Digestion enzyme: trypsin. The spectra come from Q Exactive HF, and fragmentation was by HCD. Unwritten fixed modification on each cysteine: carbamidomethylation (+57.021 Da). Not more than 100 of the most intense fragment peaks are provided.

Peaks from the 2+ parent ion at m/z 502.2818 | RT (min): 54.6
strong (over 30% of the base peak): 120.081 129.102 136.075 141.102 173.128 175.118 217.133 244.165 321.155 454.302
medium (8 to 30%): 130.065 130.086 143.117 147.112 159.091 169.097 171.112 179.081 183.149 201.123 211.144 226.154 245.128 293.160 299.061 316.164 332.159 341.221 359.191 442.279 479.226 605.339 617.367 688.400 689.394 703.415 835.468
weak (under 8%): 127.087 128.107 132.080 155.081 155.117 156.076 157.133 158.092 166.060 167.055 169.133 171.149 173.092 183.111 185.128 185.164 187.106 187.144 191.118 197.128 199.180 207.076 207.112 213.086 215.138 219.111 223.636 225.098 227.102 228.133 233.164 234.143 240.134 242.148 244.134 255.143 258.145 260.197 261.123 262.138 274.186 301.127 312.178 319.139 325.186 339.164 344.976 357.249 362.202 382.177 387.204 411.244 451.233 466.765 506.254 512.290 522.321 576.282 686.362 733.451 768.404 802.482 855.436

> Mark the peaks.
120.08	immonium F
129.10	y1-H2O+
130.09	y1-NH3+
136.08	immonium Y
141.10	a2+
147.11	y1+
169.10	b2+
226.15	y2-H2O+
244.17	y2+
316.16	b3+
332.16	internal-AYP
357.25	y3+
382.18	internal-FAY
387.20	b4+
454.30	y4+
466.77	y8++
479.23	internal-PFAY
576.28	internal-PFAYP
617.37	y5+
688.40	y6+
835.47	y7+

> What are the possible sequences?
- APFAYPLPK | 99%

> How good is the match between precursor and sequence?
The theoretical value, m/z 502.2842, yields a relative error of -4.8 ppm.

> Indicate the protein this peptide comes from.
IST1 homolog (Ist1, Q9CX00), residues 241 to 249.